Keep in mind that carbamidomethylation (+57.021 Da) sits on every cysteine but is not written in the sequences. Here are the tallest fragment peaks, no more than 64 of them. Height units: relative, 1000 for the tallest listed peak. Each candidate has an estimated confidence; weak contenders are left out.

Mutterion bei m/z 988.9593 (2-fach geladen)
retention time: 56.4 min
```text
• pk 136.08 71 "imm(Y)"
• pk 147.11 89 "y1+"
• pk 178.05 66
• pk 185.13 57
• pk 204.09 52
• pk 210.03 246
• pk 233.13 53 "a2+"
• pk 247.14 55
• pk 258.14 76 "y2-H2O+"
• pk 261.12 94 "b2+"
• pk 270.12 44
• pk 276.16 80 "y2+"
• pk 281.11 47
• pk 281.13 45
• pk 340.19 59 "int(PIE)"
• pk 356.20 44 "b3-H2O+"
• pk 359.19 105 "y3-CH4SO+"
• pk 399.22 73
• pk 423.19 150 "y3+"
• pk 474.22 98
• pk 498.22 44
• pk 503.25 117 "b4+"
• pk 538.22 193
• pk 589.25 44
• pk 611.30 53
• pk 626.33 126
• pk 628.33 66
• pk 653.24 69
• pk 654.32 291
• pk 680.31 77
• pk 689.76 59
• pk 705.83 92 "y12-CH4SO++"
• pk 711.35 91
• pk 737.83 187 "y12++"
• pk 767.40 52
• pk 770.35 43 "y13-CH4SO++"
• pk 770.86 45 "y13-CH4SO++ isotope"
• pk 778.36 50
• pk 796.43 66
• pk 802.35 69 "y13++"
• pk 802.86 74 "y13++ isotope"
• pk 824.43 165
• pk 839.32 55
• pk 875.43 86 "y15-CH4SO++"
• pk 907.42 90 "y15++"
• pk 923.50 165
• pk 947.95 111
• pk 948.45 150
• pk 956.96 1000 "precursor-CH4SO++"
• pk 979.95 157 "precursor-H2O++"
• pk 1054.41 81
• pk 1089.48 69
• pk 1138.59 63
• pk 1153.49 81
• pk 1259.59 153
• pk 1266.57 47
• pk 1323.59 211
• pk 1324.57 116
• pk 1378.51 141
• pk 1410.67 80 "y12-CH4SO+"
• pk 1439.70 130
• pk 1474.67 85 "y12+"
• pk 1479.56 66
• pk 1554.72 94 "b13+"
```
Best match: YPIEHGIVTNWDEM[Oxidation]EK - 0.65 / YPIEHGIVTNWEDM[Oxidation]EK - 0.10
Two adjacent residues could be the other way round.

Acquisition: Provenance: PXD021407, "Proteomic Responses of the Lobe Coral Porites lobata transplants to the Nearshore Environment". Source species: Porites lobata. Sample conditions: material: coral fragment; extract: host S9 post-mitochondrial protein fraction, tryptic digest. For digestion, trypsin was used. Fragmentation by HCD; spectra measured on Q Exactive.